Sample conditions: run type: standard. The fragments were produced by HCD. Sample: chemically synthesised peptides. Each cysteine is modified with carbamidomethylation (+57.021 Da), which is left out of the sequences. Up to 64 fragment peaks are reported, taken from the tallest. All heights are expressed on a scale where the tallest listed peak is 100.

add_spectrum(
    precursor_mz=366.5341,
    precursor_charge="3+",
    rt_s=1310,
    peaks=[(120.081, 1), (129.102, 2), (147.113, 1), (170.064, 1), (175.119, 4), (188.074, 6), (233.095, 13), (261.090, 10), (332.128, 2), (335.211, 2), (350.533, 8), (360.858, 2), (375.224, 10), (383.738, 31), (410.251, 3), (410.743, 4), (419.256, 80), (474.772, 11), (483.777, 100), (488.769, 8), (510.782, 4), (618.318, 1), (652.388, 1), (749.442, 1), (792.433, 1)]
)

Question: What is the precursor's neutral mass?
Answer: The value is 1096.580 Da, the product of (m/z − 1.00728) and 3.

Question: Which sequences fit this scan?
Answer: MEAPGPRALR
Estimated confidence: 0.99

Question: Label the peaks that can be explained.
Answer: 175.12: y1, 233.10: a2, 261.09: b2, 332.13: b3, 335.21: y6^2+, 360.86: precursor-NH3^3+, 375.22: y7-NH3^2+, 383.74: y7^2+, 410.74: y8-NH3^2+, 419.26: y8^2+, 474.77: y9-H2O^2+, 483.78: y9^2+, 652.39: y6-NH3, 749.44: y7-NH3